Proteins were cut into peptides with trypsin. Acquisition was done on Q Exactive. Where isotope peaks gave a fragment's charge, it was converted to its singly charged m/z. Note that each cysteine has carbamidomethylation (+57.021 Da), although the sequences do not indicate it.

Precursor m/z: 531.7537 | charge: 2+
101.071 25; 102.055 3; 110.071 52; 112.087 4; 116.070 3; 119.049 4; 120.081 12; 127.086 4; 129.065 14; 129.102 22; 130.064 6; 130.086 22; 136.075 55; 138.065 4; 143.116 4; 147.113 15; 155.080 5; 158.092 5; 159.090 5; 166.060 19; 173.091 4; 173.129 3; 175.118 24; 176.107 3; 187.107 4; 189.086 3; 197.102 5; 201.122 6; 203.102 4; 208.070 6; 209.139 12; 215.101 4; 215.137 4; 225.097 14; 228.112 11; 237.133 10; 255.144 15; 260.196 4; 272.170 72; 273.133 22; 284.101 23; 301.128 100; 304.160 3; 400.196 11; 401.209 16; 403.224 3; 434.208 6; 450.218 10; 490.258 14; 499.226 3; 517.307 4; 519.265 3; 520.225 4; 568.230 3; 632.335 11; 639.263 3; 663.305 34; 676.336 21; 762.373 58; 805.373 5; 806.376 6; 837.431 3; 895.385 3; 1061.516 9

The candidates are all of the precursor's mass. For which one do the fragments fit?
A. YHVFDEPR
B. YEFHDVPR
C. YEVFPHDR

YHVFDEPR, listed as A.

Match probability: 0.99
Peak annotations: 102.055 -> E immonium | 110.071 -> H immonium | 112.087 -> R-17 immonium | 120.081 -> F immonium | 136.075 -> Y immonium | 158.092 -> y1-17 | 175.118 -> y1 | 209.139 -> internal-HV-28 | 237.133 -> internal-HV | 255.144 -> y2-17 | 272.170 -> y2 | 273.133 -> a2 | 301.128 -> b2 | 400.196 -> b3 | 401.209 -> y3 | 450.218 -> y7^2+ | 499.226 -> internal-HVFD | 663.305 -> y5 | 762.373 -> y6